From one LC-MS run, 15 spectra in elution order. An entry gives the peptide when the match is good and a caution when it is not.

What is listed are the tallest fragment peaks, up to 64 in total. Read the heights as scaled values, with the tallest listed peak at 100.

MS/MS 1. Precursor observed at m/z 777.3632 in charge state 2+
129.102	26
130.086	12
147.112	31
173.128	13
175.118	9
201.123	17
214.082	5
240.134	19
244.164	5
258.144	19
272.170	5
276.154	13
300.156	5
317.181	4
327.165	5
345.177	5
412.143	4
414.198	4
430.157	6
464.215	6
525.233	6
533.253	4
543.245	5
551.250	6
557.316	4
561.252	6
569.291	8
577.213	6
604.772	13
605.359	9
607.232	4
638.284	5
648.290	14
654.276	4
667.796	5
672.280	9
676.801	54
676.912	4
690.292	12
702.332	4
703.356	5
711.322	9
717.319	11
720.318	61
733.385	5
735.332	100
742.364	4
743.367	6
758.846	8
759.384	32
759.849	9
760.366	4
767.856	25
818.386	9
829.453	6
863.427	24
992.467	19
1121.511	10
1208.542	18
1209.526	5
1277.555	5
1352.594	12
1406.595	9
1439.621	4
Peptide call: LSGSSEEKPSSGMEK isolated at M+1 [very strong, 99%]
Monoisotopic mass: 1551.7087 Da | Bond coverage: 13 of 14 | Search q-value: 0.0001 | Source protein: NADH:ubiquinone oxidoreductase intermediate-associated protein 30 domain-containing protein (AXG93_3658s1030, A0A176VM39) | Measured neutral mass: 1552.712 Da (M+1 peak) | Order not fixed by the main ion series: G12-M13
Ions assigned: 147.112: y1; 276.154: y2; 464.215: y4; 551.250: y5; 638.284: y6; 735.332: y7; 863.427: y8; 992.467: y9; 1121.511: y10; 1208.542: y11; 604.772: y11(2+); 648.290: y12(2+); 1352.594: y13; 676.801: y13(2+); 1439.621: y14; 720.318: y14(2+); 201.123: b2; 258.144: b3; 345.177: b4; 561.252: b6; 690.292: b7; 818.386: b8; 1277.555: b13; 1406.595: b14; 129.102: y1-H2O; 130.086: y1-NH3; 717.319: y7-H2O; 667.796: y13-H2O(2+); 240.134: b3-H2O; 327.165: b4-H2O; 414.198: b5-H2O; 543.245: b6-H2O; 672.280: b7-H2O; 173.128: a2; 317.181: a4; 533.253: a6; 767.856: precursor-H2O(2+)

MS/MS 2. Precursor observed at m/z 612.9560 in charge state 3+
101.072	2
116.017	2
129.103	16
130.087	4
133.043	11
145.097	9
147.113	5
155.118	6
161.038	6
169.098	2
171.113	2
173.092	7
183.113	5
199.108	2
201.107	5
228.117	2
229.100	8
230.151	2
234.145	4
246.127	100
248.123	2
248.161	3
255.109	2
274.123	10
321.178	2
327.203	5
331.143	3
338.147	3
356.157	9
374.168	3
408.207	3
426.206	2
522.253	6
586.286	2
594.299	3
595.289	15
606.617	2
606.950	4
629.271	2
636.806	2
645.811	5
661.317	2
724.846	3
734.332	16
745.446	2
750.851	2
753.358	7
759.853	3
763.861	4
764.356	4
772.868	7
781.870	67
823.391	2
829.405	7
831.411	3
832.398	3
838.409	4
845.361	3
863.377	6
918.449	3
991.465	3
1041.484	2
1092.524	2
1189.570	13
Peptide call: C(cam)IGGGTTPTKEPDNSSSK isolated at M+1 [very strong, 99%]
Monoisotopic mass: 1834.8367 Da | Bond coverage: 15 of 17 | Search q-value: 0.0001 | Source protein: dynamin GTPase (AXG93_1838s1110, A0A176WGT2) | Measured neutral mass: 1835.846 Da (M+1 peak) | Order not fixed by the main ion series: G5-T6, P12-D13
Ions assigned: 147.113: y1; 234.145: y2; 321.178: y3; 408.207: y4; 522.253: y5; 734.332: y7; 863.377: y8; 991.465: y9; 1092.524: y10; 1189.570: y11; 595.289: y11(2+); 645.811: y12(2+); 724.846: y14(2+); 753.358: y15(2+); 781.870: y16(2+); 838.409: y17(2+); 274.123: b2; 331.143: b3; 129.103: y1-H2O; 130.087: y1-NH3; 586.286: y11-H2O(2+); 636.806: y12-H2O(2+); 772.868: y16-H2O(2+); 829.405: y17-H2O(2+); 629.271: b7-H2O; 133.043: a1; 246.127: a2; 606.617: precursor-H2O(3+); 606.950: precursor-NH3(3+); 171.113: IG internal; 199.108: TP internal; 230.151: TK internal; 327.203: PTK internal

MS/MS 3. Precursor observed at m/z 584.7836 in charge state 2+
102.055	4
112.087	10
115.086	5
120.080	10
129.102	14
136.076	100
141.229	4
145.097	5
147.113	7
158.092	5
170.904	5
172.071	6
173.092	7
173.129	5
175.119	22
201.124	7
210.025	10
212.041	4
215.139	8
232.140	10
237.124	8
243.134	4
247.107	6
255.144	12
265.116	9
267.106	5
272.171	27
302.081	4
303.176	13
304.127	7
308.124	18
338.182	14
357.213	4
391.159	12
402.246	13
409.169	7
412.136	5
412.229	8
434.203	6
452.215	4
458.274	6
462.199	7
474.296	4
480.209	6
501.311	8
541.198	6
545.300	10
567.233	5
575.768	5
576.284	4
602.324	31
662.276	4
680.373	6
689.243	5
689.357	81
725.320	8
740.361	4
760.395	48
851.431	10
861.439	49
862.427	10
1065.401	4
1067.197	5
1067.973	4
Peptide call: SGYTASGSSVPR [very strong, 99%]
Monoisotopic mass: 1167.5520 Da | Precursor mass error: +0.5 ppm | Bond coverage: 8 of 11 | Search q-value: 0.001 | Measured neutral mass: 1167.553 Da | Order not fixed by the main ion series: S1-Y3, S9-V10
Ions assigned: 175.119: y1; 272.171: y2; 458.274: y4; 545.300: y5; 602.324: y6; 689.357: y7; 760.395: y8; 861.439: y9; 308.124: b3; 409.169: b4; 480.209: b5; 158.092: y1-NH3; 255.144: y2-NH3; 391.159: b4-H2O; 462.199: b5-H2O; 452.215: a5; 145.097: TA-CO internal; 173.092: TA internal; 237.124: YT-CO internal; 247.107: YT-H2O internal; 265.116: YT internal; 112.087: Imm-R-NH3; 136.076: Imm-Y

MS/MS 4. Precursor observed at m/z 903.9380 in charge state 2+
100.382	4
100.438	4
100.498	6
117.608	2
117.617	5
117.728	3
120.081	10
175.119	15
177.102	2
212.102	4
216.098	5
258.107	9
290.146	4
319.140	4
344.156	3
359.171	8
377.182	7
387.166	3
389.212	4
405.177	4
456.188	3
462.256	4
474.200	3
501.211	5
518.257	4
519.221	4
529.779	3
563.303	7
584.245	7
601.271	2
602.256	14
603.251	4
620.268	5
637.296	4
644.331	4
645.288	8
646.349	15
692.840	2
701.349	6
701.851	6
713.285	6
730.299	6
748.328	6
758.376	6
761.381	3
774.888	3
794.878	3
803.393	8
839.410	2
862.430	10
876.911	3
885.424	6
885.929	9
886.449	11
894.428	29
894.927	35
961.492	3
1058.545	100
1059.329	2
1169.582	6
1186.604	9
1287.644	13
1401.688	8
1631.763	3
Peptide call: EAGFNTQPVTDKEVDR isolated at M+1 [very strong, 99%]
Monoisotopic mass: 1804.8592 Da | Bond coverage: 14 of 15 | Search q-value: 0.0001 | Source protein: Pentacotripeptide-repeat region of PRORP domain-containing protein (AXG93_4102s1040, A0A176VYQ6) | Measured neutral mass: 1805.861 Da (M+1 peak) | Order not fixed by the main ion series: E1-A2
Ions assigned: 175.119: y1; 290.146: y2; 389.212: y3; 518.257: y4; 646.349: y5; 761.381: y6; 862.430: y7; 961.492: y8; 1058.545: y9; 529.779: y9(2+); 1186.604: y10; 1287.644: y11; 644.331: y11(2+); 1401.688: y12; 701.349: y12(2+); 774.888: y13(2+); 803.393: y14(2+); 258.107: b3; 405.177: b4; 519.221: b5; 620.268: b6; 748.328: b7; 1631.763: b15; 1169.582: y10-NH3; 692.840: y12-NH3(2+); 794.878: y14-NH3(2+); 387.166: b4-H2O; 501.211: b5-H2O; 602.256: b6-H2O; 603.251: b6-NH3; 377.182: a4; 894.428: precursor-H2O(2+); 894.927: precursor-NH3(2+); 216.098: NT internal; 319.140: GFN internal; 344.156: NTQ internal; 120.081: Imm-F; 701.851: y12(2+)+i

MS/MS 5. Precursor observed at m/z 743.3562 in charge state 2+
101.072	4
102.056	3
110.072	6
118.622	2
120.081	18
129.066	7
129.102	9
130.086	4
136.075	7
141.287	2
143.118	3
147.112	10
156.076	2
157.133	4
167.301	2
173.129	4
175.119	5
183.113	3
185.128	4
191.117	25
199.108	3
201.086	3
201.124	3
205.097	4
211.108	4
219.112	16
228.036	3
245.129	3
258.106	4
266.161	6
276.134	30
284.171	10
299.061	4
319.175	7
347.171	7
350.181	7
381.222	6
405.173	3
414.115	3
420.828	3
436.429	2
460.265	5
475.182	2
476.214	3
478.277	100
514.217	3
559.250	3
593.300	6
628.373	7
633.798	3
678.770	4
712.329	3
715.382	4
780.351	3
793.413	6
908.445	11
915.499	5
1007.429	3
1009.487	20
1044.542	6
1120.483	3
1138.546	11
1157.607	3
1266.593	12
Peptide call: AFGAETDSLDPPHK isolated at M+1 [very strong, 99%]
Monoisotopic mass: 1483.6943 Da | Bond coverage: 11 of 13 | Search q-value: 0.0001 | Source protein: Gamma-interferon-inducible lysosomal thiol reductase (AXG93_4139s1100, A0A176VQE1) | Measured neutral mass: 1484.698 Da (M+1 peak) | Order not fixed by the main ion series: A1-F2, S8-L9
Ions assigned: 147.112: y1; 284.171: y2; 381.222: y3; 478.277: y4; 593.300: y5; 793.413: y7; 908.445: y8; 1009.487: y9; 1266.593: y12; 633.798: y12(2+); 219.112: b2; 276.134: b3; 347.171: b4; 476.214: b5; 1007.429: b10; 129.102: y1-H2O; 130.086: y1-NH3; 266.161: y2-H2O; 460.265: y4-H2O; 559.250: b6-H2O; 191.117: a2; 319.175: a4; 101.072: GA-CO internal; 129.066: GA internal; 173.129: SL-CO internal; 183.113: SL-H2O internal; 201.086: AE internal; 201.124: SL internal; 205.097: FG internal; 258.106: GAE internal; 405.173: FGAE internal; 102.056: Imm-E; 110.072: Imm-H; 120.081: Imm-F

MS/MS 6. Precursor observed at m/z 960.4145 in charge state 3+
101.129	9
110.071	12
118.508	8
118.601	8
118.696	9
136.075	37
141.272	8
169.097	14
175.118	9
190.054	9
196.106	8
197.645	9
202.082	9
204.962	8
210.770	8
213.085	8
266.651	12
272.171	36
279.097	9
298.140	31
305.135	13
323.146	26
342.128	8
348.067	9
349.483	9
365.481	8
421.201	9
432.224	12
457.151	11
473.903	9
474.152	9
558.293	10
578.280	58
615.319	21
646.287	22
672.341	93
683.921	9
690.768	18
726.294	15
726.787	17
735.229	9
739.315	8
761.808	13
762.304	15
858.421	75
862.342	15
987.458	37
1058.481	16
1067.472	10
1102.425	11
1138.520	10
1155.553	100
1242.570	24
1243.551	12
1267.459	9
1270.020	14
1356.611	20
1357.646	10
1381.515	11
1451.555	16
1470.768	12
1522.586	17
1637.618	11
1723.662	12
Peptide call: NAHPPEPDEDYDAANSPAEWGGGQTPR isolated at M+1 [very strong, 99%]
Monoisotopic mass: 2877.2226 Da | Bond coverage: 16 of 26 | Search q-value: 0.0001 | Measured neutral mass: 2878.222 Da (M+1 peak) | Order not fixed by the main ion series: N1-H3, P4-E6, P7-D10, Y11-D12, G23-T25
Ions assigned: 175.118: y1; 272.171: y2; 558.293: y5; 615.319: y6; 672.341: y7; 858.421: y8; 987.458: y9; 1058.481: y10; 1155.553: y11; 578.280: y11(2+); 1242.570: y12; 1356.611: y13; 323.146: b3; 646.287: b6; 1102.425: b10; 690.768: b12(2+); 1451.555: b13; 726.294: b13(2+); 1522.586: b14; 761.808: b14(2+); 1723.662: b16; 862.342: b16(2+); 421.201: y8-NH3(2+); 1138.520: y11-NH3; 1270.020: y24-NH3(2+); 305.135: b3-H2O; 169.097: PA internal; 202.082: NS internal; 213.085: PD internal; 279.097: DY internal; 298.140: PAE internal; 342.128: EPD internal; 110.071: Imm-H; 136.075: Imm-Y; 762.304: b14(2+)+i

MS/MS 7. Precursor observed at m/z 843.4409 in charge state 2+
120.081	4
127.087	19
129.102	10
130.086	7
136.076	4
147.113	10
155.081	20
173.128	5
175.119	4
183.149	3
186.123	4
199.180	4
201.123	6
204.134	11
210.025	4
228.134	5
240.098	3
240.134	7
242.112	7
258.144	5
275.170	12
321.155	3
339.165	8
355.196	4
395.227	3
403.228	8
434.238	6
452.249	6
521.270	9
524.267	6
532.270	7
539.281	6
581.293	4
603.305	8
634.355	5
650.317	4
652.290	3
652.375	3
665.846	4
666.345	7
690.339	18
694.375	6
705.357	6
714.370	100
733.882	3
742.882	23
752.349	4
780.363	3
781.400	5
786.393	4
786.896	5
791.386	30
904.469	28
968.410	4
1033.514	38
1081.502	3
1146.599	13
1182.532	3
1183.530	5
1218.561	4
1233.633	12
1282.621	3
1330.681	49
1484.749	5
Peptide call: ISGPPSLELTSAEQAGK isolated at M+1 [very strong, 99%]
Monoisotopic mass: 1683.8679 Da | Bond coverage: 16 of 16 | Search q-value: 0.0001 | Measured neutral mass: 1684.867 Da (M+1 peak) | Order not fixed by the main ion series: none
Ions assigned: 147.113: y1; 204.134: y2; 275.170: y3; 403.228: y4; 532.270: y5; 603.305: y6; 690.339: y7; 791.386: y8; 904.469: y9; 1033.514: y10; 1146.599: y11; 1233.633: y12; 1330.681: y13; 665.846: y13(2+); 714.370: y14(2+); 1484.749: y15; 742.882: y15(2+); 786.393: y16(2+); 201.123: b2; 258.144: b3; 355.196: b4; 452.249: b5; 539.281: b6; 781.400: b8; 129.102: y1-H2O; 130.086: y1-NH3; 186.123: y2-H2O; 705.357: y14-H2O(2+); 733.882: y15-H2O(2+); 240.134: b3-H2O; 434.238: b5-H2O; 521.270: b6-H2O; 634.355: b7-H2O; 173.128: a2; 127.087: GP-CO internal; 155.081: GP internal; 242.112: SGP internal; 339.165: SGPP internal; 395.227: PPSL internal; 524.267: PPSLE internal; 666.345: y13(2+)+i; 786.896: y16(2+)+i

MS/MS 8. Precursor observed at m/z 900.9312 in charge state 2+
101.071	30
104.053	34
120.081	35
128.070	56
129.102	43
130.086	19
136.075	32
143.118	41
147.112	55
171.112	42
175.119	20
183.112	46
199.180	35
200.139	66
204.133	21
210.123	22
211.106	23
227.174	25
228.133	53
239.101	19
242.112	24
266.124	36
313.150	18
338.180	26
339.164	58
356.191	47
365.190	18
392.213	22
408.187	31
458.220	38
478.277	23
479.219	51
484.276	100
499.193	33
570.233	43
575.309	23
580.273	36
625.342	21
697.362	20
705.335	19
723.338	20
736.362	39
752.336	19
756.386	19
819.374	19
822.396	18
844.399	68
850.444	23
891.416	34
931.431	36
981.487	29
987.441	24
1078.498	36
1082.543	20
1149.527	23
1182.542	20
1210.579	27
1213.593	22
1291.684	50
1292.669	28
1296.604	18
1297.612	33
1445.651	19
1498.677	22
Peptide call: AVMSNSGTAMLGVGMSTGK isolated at M+2 [strong, 90%]
Monoisotopic mass: 1797.8423 Da | Bond coverage: 6 of 18 | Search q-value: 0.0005 | Measured neutral mass: 1799.848 Da (M+2 peak) | Order not fixed by the main ion series: A1-V2, M3-L11, G12-V13, G14-M15, S16-T17
Ions assigned: 147.112: y1; 204.133: y2; 392.213: y4; 580.273: y6; 736.362: y8; 171.112: b2; 129.102: y1-H2O; 130.086: y1-NH3; 143.118: a2; 891.416: precursor-NH3(2+); 104.053: Imm-M

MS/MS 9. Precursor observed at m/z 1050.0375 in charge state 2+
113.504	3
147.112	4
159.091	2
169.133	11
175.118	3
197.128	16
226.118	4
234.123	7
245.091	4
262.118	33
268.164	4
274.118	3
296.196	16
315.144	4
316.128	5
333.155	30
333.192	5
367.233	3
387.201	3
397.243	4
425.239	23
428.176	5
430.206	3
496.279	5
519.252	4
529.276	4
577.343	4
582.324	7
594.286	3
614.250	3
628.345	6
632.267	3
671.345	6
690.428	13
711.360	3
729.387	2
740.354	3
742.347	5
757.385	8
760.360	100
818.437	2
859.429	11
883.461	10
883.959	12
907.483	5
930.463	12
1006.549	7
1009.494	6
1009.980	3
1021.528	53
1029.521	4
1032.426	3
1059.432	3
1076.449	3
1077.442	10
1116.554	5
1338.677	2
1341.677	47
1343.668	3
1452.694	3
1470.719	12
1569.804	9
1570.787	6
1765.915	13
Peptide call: NFAPVVEPQSVAVPGSGEWK isolated at M+1 [very strong, 99%]
Monoisotopic mass: 2097.0531 Da | Bond coverage: 14 of 19 | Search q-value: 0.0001 | Measured neutral mass: 2098.060 Da (M+1 peak) | Order not fixed by the main ion series: N1-F2, P8-Q9, P14-S16, G17-E18
Ions assigned: 147.112: y1; 333.192: y2; 519.252: y4; 760.360: y7; 859.429: y8; 930.463: y9; 1029.521: y10; 1116.554: y11; 1341.677: y13; 671.345: y13(2+); 1470.719: y14; 1569.804: y15; 1765.915: y17; 883.461: y17(2+); 262.118: b2; 333.155: b3; 430.206: b4; 529.276: b5; 628.345: b6; 757.385: b7; 742.347: y7-H2O; 1452.694: y14-H2O; 245.091: b2-NH3; 315.144: b3-H2O; 316.128: b3-NH3; 740.354: b7-NH3; 234.123: a2; 729.387: a7; 169.133: PV-CO internal; 197.128: PV internal; 226.118: PQ internal; 268.164: APV internal; 296.196: PVV internal; 367.233: APVV internal; 425.239: PVVE internal; 428.176: PGSGE internal; 582.324: PQSVAV internal; 159.091: Imm-W; 883.959: y17(2+)+i

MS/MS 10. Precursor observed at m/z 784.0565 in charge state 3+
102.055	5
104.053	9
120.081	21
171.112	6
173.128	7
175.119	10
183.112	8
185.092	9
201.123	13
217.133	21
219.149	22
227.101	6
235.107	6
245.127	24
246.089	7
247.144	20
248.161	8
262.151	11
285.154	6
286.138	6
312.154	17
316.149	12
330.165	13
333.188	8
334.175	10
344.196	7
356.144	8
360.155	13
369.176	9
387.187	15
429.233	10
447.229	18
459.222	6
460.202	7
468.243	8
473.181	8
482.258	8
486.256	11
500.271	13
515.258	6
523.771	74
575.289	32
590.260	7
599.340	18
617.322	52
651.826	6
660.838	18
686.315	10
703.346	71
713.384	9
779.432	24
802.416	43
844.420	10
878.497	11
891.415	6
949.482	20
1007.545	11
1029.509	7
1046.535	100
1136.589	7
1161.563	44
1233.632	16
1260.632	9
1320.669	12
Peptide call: ISEVAVNMSSAVDPFVQQNASR isolated at M+1 [very strong, 99%]
Monoisotopic mass: 2348.1431 Da | Bond coverage: 18 of 21 | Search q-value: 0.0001 | Measured neutral mass: 2349.148 Da (M+1 peak) | Order not fixed by the main ion series: I1-S2, S9-A11
Ions assigned: 175.119: y1; 262.151: y2; 333.188: y3; 447.229: y4; 575.289: y5; 703.346: y6; 802.416: y7; 949.482: y8; 1046.535: y9; 523.771: y9(2+); 1161.563: y10; 1260.632: y11; 201.123: b2; 330.165: b3; 429.233: b4; 500.271: b5; 599.340: b6; 713.384: b7; 844.420: b8; 686.315: y6-NH3; 1029.509: y9-NH3; 515.258: y9-NH3(2+); 183.112: b2-H2O; 312.154: b3-H2O; 482.258: b5-H2O; 173.128: a2; 171.112: VA internal; 217.133: PF-CO internal; 219.149: FV-CO internal; 245.127: PF internal; 246.089: NM internal; 247.144: FV internal; 285.154: AVN internal; 286.138: AVD internal; 316.149: SEV internal; 344.196: PFV internal; 360.155: DPF internal; 387.187: SEVA internal; 459.222: VDPF internal; 102.055: Imm-E; 104.053: Imm-M; 120.081: Imm-F

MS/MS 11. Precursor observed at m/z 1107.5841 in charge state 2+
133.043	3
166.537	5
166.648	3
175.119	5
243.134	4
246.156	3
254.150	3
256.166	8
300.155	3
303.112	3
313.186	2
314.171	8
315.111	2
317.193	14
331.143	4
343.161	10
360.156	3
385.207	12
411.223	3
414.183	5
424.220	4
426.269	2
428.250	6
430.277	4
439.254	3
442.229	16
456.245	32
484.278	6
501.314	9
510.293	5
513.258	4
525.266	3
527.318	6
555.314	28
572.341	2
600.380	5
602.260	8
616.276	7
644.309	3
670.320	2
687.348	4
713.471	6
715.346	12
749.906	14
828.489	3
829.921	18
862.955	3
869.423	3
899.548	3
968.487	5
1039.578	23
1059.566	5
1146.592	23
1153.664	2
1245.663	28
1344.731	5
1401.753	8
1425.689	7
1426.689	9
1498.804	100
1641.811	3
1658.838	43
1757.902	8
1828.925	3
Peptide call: AAIEAVC(cam)PGVVSC(cam)ADIVAIAAR isolated at M+1 [strong, 90%]
Monoisotopic mass: 2212.1344 Da | Bond coverage: 18 of 21 | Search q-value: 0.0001 | Source protein: Peroxidase (AXG93_4510s1230, A0A176WDZ9) | Measured neutral mass: 2213.154 Da (M+1 peak) | Order not fixed by the main ion series: A1-I3, C13-A14
Ions assigned: 175.119: y1; 246.156: y2; 317.193: y3; 430.277: y4; 501.314: y5; 600.380: y6; 713.471: y7; 828.489: y8; 1059.566: y10; 1146.592: y11; 1245.663: y12; 1344.731: y13; 1401.753: y14; 1498.804: y15; 749.906: y15(2+); 1658.838: y16; 829.921: y16(2+); 1757.902: y17; 1828.925: y18; 256.166: b3; 385.207: b4; 456.245: b5; 555.314: b6; 715.346: b7; 869.423: b9; 968.487: b10; 1641.811: y16-NH3; 428.250: a5; 527.318: a6; 687.348: a7; 243.134: IE internal; 254.150: PGV internal; 300.155: EAV internal; 314.171: AIE internal; 315.111: C(cam)PG internal; 331.143: AVC(cam) internal; 414.183: VC(cam)PG internal; 133.043: Imm-C(cam)

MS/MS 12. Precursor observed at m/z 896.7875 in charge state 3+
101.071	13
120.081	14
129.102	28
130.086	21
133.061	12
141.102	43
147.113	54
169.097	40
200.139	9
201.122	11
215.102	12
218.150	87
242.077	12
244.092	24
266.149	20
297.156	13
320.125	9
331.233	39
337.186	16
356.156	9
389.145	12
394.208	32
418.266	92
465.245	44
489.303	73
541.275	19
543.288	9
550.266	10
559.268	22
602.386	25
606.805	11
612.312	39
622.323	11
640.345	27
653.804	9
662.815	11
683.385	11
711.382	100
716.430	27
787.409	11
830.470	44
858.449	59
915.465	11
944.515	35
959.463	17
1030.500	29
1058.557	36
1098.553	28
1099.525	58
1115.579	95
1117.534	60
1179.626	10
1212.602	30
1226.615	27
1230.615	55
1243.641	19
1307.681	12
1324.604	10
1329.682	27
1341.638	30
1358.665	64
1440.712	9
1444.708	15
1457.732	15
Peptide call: APPAQFVFGDSLVDQGNNNNLASLAK isolated at M+1 [strong, 95%]
Monoisotopic mass: 2686.3351 Da | Bond coverage: 24 of 25 | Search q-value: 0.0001 | Source protein: Uncharacterized protein (MARPO_0108s0018, A0A2R6WCU2) | Measured neutral mass: 2687.341 Da (M+1 peak) | Order not fixed by the main ion series: A1-P2
Ions assigned: 147.113: y1; 218.150: y2; 331.233: y3; 418.266: y4; 489.303: y5; 602.386: y6; 716.430: y7; 830.470: y8; 944.515: y9; 1058.557: y10; 1115.579: y11; 1243.641: y12; 622.323: y12(2+); 1358.665: y13; 1457.732: y14; 169.097: b2; 266.149: b3; 337.186: b4; 465.245: b5; 612.312: b6; 711.382: b7; 858.449: b8; 915.465: b9; 1030.500: b10; 1117.534: b11; 1230.615: b12; 1329.682: b13; 1444.708: b14; 129.102: y1-H2O; 130.086: y1-NH3; 200.139: y2-H2O; 201.122: y2-NH3; 1098.553: y11-NH3; 1226.615: y12-NH3; 1341.638: y13-NH3; 1440.712: y14-NH3; 1099.525: b11-H2O; 1212.602: b12-H2O; 141.102: a2; 683.385: a7; 215.102: VD internal; 244.092: DQ internal; 297.156: PAQ internal; 320.125: FGD internal; 394.208: PPAQ internal; 541.275: PPAQF internal; 543.288: PAQFV internal; 640.345: PPAQFV internal; 101.071: Imm-Q; 120.081: Imm-F

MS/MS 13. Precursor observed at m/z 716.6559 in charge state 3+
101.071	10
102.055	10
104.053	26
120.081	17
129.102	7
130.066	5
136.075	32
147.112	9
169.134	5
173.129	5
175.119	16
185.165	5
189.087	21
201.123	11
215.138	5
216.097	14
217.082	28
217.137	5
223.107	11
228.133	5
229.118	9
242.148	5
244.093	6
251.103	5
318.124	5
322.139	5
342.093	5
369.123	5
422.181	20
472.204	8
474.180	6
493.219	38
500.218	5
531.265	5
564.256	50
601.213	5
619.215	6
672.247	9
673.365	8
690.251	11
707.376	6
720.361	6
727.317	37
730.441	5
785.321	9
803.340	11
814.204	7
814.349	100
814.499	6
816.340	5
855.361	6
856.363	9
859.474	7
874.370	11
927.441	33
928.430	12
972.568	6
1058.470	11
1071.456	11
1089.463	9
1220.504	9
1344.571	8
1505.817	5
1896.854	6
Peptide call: SETDGEAIASQMISYAASC(cam)R isolated at M+1 [strong, 90%]
Monoisotopic mass: 2145.9307 Da | Bond coverage: 14 of 19 | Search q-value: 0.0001 | Source protein: MalT-like TPR region domain-containing protein (Mp_1g27260, A0AAF6AUT6) | Measured neutral mass: 2146.946 Da (M+1 peak) | Order not fixed by the main ion series: S1-E2, D4-E6, S10-Q11, S18-C19
Ions assigned: 175.119: y1; 422.181: y3; 493.219: y4; 564.256: y5; 727.317: y6; 814.349: y7; 927.441: y8; 1058.470: y9; 217.082: b2; 318.124: b3; 619.215: b6; 690.251: b7; 803.340: b8; 874.370: b9; 1089.463: b11; 1220.504: b12; 601.213: b6-H2O; 672.247: b7-H2O; 785.321: b8-H2O; 856.363: b9-H2O; 1071.456: b11-H2O; 189.087: a2; 173.129: IS-CO internal; 201.123: IS internal; 216.097: SQ internal; 223.107: SY-CO internal; 251.103: SY internal; 322.139: SYA internal; 101.071: Imm-Q; 102.055: Imm-E; 104.053: Imm-M; 136.075: Imm-Y

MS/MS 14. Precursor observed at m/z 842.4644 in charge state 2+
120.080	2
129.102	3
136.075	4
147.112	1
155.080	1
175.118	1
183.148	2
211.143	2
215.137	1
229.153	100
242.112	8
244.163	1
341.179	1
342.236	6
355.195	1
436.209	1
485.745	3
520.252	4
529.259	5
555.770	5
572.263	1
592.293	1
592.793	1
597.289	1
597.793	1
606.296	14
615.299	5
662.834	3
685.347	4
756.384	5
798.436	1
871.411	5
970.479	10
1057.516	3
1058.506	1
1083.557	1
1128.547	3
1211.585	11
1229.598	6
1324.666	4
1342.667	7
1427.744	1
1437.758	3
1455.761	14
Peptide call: KADEQLADVSATLLPL [very strong, 99%]
Monoisotopic mass: 1682.9091 Da | Precursor mass error: +3.1 ppm | Bond coverage: 10 of 15 | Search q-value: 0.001 | Source protein: Ribosomal protein L13a (AXG93_406s1550, A0A176VC95) | Measured neutral mass: 1682.914 Da | Order not fixed by the main ion series: K1-Q5, P15-L16
Ions assigned: 229.153: y2; 342.236: y3; 572.263: b5; 685.347: b6; 756.384: b7; 871.411: b8; 436.209: b8(2+); 970.479: b9; 485.745: b9(2+); 1057.516: b10; 529.259: b10(2+); 1128.547: b11; 1229.598: b12; 615.299: b12(2+); 1342.667: b13; 1455.761: b14; 211.143: y2-H2O; 520.252: b10-H2O(2+); 555.770: b11-H2O(2+); 1211.585: b12-H2O; 606.296: b12-H2O(2+); 1324.666: b13-H2O; 662.834: b13-H2O(2+); 1437.758: b14-H2O; 215.137: TL internal

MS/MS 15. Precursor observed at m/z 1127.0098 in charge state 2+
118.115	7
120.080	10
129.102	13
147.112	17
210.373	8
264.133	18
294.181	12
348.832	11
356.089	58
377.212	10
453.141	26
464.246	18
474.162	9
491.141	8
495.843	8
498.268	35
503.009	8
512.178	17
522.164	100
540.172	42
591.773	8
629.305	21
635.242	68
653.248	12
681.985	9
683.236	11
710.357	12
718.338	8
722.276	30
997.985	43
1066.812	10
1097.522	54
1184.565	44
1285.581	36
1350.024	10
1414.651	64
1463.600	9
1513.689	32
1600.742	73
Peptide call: C(pyrocam)DPPSLSVETSPEELMGFFK [moderate, 75%]; or none of these [very weak, 25%]
Measured neutral mass: 2252.005 Da
Ions assigned: 147.112: y1; 294.181: y2; 498.268: y4; 629.305: y5; 1097.522: y9; 1184.565: y10; 1414.651: y12; 1600.742: y14; 997.985: y18(2+); 356.089: b3; 453.141: b4; 540.172: b5; 653.248: b6; 129.102: y1-H2O; 522.164: b5-H2O; 635.242: b6-H2O; 722.276: b7-H2O; 512.178: a5; 120.080: Imm-F

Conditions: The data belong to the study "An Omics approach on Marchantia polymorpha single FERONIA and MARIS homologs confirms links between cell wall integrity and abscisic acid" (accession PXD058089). The analysed material came from Marchantia polymorpha. Recorded for this sample: run type: fraction series; material: thallus with rhizoids; pooled conditions: Tak-1, Tak-2, Mpfer-1, Mpmri-1; extract: strong cation exchange fractionation; fraction: SCX fraction 5. Digested with trypsin. Fragmentation was carried out by HCD, with Q Exactive Plus as the instrument.